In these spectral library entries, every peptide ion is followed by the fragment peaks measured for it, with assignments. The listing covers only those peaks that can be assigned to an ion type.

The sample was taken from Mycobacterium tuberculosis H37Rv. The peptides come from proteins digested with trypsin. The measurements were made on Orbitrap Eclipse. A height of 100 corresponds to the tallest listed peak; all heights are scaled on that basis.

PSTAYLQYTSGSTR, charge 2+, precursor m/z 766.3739
-----
1434.688   19% (y13)
1347.655   26% (y12)
1246.607   29% (y11)
1175.568   79% (y10)
1158.552   5% (y10-NH3)
1012.505   99% (y9)
995.476   3% (y9-NH3)
994.495   4% (y9-H2O)
899.422   100% (y8)
882.398   12% (y8-NH3)
881.414   5% (y8-H2O)
771.363   68% (y7)
761.384   6% (b7)
757.865   7% (prec-NH3^2)
757.367   4% (prec-H2O^2)
665.326   7% (y12-H2O^2)
633.324   11% (b6)
615.310   4% (b6-H2O)
608.300   31% (y6)
605.329   7% (a6)
520.241   21% (b5)
507.252   17% (y5)
502.230   7% (b5-H2O)
492.245   28% (a5)
420.220   8% (y4)
363.200   2% (y3)
357.177   29% (b4)
339.165   19% (b4-H2O)
336.156   6% (internal TAY)
329.182   8% (a4)
318.144   5% (internal TAY-H2O)
286.139   17% (b3)
268.128   32% (b3-H2O)
185.091   13% (b2)
175.118   7% (y1)
173.091   3% (internal TA)
167.080   7% (b2-H2O)
157.096   10% (a2)
136.075   7% (Y immonium)
-----
ID confidence: almost certain, 99%

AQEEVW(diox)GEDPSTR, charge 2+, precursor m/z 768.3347
-----
1207.530   10% (y10)
979.400   9% (y8)
961.401   21% (b8)
761.346   25% (y7)
460.253   100% (y4)
458.188   9% (b4)
443.227   8% (y4-NH3)
329.147   13% (b3)
200.103   23% (b2)
183.077   12% (b2-NH3)
175.119   13% (y1)
-----
ID confidence: highly likely, 90%

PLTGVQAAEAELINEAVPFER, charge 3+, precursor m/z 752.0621
-----
1180.618   23% (b12)
1074.557   15% (y9)
1067.534   48% (b11)
1057.535   7% (y9-NH3)
961.474   62% (y8)
944.444   10% (y8-NH3)
938.493   17% (b10)
867.455   20% (b9)
849.451   4% (b9-H2O)
847.430   22% (y7)
738.407   11% (b8)
718.388   46% (y6)
667.377   10% (b7)
649.369   3% (b7-H2O)
647.351   32% (y5)
596.341   11% (b6)
548.283   100% (y4)
531.256   10% (y4-NH3)
468.283   11% (b5)
357.178   4% (internal INE)
315.129   8% (internal NEA)
274.646   4% (y4^2)
245.127   3% (internal PF)
244.092   13% (internal NE)
243.134   4% (internal EL)
228.133   8% (internal VQ)
226.082   6% (internal NE-H2O)
211.145   4% (b2)
201.086   10% (internal AE)
197.128   4% (internal VP)
183.149   4% (a2)
175.118   12% (y1)
120.080   8% (F immonium)
-----
ID confidence: almost certain, 99%

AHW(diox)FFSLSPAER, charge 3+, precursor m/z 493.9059
-----
921.421   4% (b7)
903.409   4% (b7-H2O)
808.340   15% (b6)
790.331   23% (b6-H2O)
759.401   9% (y7)
741.385   4% (y7-H2O)
721.310   10% (b5)
693.312   6% (a5)
672.367   14% (y6)
574.242   21% (b4)
559.284   59% (y5)
546.243   6% (a4)
542.257   4% (y5-NH3)
503.206   4% (internal HW(diox)F)
472.252   100% (y4)
455.226   8% (y4-NH3)
427.173   24% (b3)
404.675   5% (b6^2)
375.200   24% (y3)
304.163   5% (y2)
298.141   3% (internal PAE)
280.146   7% (y5^2)
236.630   39% (y4^2)
209.103   16% (b2)
201.124   5% (internal SL)
175.119   26% (y1)
173.128   11% (internal SL-CO)
169.097   3% (internal PA)
158.092   4% (y1-NH3)
120.081   38% (F immonium)
110.071   8% (H immonium)
-----
ID confidence: highly likely, 90%

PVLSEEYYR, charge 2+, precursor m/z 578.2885
-----
1058.518   24% (y8)
959.448   100% (y7)
846.364   51% (y6)
630.284   17% (y4)
197.129   32% (b2)
175.121   12% (y1)
169.134   53% (a2)
-----
ID confidence: almost certain, 99%